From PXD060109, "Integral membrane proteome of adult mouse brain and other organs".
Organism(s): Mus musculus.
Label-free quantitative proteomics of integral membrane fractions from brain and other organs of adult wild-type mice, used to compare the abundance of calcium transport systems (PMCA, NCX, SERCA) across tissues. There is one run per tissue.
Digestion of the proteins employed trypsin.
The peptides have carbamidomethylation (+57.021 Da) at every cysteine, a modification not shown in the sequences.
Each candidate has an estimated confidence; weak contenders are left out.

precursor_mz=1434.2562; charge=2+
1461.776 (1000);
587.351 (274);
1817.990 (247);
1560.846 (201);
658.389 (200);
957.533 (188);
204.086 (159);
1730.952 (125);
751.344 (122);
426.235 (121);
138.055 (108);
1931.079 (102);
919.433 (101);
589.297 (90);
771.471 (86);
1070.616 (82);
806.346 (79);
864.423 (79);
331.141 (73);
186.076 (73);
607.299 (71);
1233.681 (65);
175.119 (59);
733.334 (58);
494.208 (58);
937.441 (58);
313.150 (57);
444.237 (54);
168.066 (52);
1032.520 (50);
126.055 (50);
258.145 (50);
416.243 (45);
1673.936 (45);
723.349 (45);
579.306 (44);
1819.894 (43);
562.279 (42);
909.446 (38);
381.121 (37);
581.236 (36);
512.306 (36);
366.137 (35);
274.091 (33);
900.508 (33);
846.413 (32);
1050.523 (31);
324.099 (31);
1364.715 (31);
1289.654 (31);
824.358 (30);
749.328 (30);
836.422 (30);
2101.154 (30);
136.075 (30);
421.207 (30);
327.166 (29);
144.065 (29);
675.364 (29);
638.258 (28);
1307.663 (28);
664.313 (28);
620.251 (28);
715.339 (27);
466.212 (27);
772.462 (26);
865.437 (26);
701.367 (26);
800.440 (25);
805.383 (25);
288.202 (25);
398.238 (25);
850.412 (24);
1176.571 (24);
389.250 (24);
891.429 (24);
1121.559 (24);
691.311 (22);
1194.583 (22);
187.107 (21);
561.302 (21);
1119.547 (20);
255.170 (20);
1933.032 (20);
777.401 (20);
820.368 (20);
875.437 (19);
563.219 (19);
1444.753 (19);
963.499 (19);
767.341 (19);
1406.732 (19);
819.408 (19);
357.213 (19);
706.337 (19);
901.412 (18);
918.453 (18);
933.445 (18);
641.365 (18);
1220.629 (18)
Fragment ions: 175.119 [y_1], 288.202 [y_2], 389.250 [y_3], 587.351 [y_5], 658.389 [y_6], 771.471 [y_7], 900.508 [y_8], 957.533 [y_9], 1070.616 [y_10], 1233.681 [y_11], 1364.715 [y_12], 1461.776 [y_13], 1560.846 [y_14], 1673.936 [y_15], 1730.952 [y_16], 1817.990 [y_17], 1931.079 [y_18], 2101.154 [y_20], 187.107 [b_2], 444.237 [b_5], 607.299 [b_6], 767.341 [b_7], 824.358 [b_8], 937.441 [b_9], 1050.523 [b_10], 1194.583 [b_12], 1307.663 [b_13], 1406.732 [b_14], 641.365 [y_6-NH3], 1444.753 [y_13-NH3], 313.150 [b_4-H2O], 426.235 [b_5-H2O], 589.297 [b_6-H2O], 749.328 [b_7-H2O], 806.346 [b_8-H2O], 919.433 [b_9-H2O], 1032.520 [b_10-H2O], 1119.547 [b_11-H2O], 1176.571 [b_12-H2O], 1289.654 [b_13-H2O], 909.446 [a_9], 258.145 [internal SGL], 324.099 [internal YC], 331.141 [internal CGL], 357.213 [internal VSGL], 381.121 [internal YCG], 421.207 [internal SGLY], 494.208 [internal GLYC], 691.311 [internal PMYIGE], 136.075 [imm. Y]
Proposed peptides:
#1 SVSGLYCGLISGLVPMYIGEIAPTTLR, high, 99%
Mods: only the fixed ones
Formula: C129H211N31O38S2
Monoisotopic mass: 2866.4973 Da
Matched intensity: 70%
Bond coverage: 22 of 26
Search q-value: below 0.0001
Source protein: Solute carrier family 2, facilitated glucose transporter member 2 (Slc2a2, P14246)
Taxon: Mus musculus
Precursor neutral mass: 2866.498 Da
Order not fixed by the main ion series: S1-V2, S3-L5, P23-T24